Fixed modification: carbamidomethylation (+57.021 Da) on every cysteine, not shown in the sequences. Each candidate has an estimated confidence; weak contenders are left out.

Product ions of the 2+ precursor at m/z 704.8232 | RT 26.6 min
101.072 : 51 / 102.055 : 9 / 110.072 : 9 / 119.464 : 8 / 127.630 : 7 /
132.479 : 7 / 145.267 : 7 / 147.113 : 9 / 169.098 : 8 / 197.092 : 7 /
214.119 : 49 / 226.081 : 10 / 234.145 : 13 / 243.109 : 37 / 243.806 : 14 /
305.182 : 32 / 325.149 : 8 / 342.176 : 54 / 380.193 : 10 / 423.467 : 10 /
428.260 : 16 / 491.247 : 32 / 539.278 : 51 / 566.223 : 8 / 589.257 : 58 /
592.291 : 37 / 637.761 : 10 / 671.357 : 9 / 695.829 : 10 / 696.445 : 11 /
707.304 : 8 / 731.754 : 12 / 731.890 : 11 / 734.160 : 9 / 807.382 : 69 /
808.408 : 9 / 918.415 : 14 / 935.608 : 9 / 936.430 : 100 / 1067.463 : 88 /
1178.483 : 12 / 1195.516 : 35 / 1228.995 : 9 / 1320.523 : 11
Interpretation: VNQMESQTGEASK, probability 99%
PTMs: none; Theoretical neutral mass: 1407.6300 Da; Intensity explained: 73%; Bond coverage: 9 of 12; Source protein: Ras GTPase-activating-like protein IQGAP1 (IQGAP1, P46940); Protein positions: 1099-1111; Organism: Homo sapiens; Neutral mass: 1407.632 Da; Order taken from the database: V1-N2, S6-Q7, G9-E10
Peaks accounted for: {"936.430": "y9", "1067.463": "y10", "807.382": "y8", "589.257": "y11-H2O++", "342.176": "b3", "101.072": "imm Q", "214.119": "b2", "243.109": "internal-NQ", "592.291": "y6", "1195.516": "y11", "305.182": "y3", "491.247": "y5", "918.415": "b8", "234.145": "y2", "1178.483": "y11-NH3", "695.829": "prec-H2O++", "102.055": "imm E", "147.113": "y1", "325.149": "b3-NH3", "197.092": "b2-NH3"}

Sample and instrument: Taxon: Homo sapiens. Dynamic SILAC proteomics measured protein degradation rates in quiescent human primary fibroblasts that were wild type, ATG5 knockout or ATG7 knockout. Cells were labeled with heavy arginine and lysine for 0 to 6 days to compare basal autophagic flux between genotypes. The sample: strain: HCA2-hTert; material: primary fibroblasts; genotype: wild type; treatment: heavy SILAC labeling (13C6 Arg, 13C6 Lys); time: 4 days of labeling; medium: SILAC MEM with 15% dialyzed FBS; setting: confluent quiescent culture; fraction: 3. The data were collected using HCD fragmentation.